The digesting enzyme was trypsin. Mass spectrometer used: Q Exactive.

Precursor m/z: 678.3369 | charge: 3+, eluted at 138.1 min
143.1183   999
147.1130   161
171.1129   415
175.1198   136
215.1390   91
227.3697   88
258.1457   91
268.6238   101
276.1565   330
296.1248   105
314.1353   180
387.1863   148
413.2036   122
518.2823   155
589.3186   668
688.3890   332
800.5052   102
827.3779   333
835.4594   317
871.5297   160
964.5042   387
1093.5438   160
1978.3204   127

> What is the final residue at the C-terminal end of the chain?
Lysine, K.

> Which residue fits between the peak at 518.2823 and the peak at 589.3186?
The gap amounts to 71.0363; the matching residue is alanine (A) at residue mass 71.0371.

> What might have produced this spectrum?
GIEDPTDVLEEFVALEEK
Reliability: confident, 99%

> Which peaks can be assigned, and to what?
a2 143.12 | y5 589.32 | b2 171.11 | y8 964.50 | b8 827.38 | y6 688.39 | y2 276.16 | y7 835.46 | DPT internal 314.14 | y1 147.11 | y9 1093.54 | y4 518.28 | y3-18 387.19 | PTDV internal 413.20 | DPT-18 internal 296.12 | y2-18 258.15

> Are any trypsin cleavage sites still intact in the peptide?
None were missed.

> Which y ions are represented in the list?
y1, y2, y4, y5, y6, y7, y8 and y9.

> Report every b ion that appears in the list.
b2 and b8.

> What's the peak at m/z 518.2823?
m/z: 518.2823 | Ion: y4 | Description: the last 4 residues (LEEK), charge 1+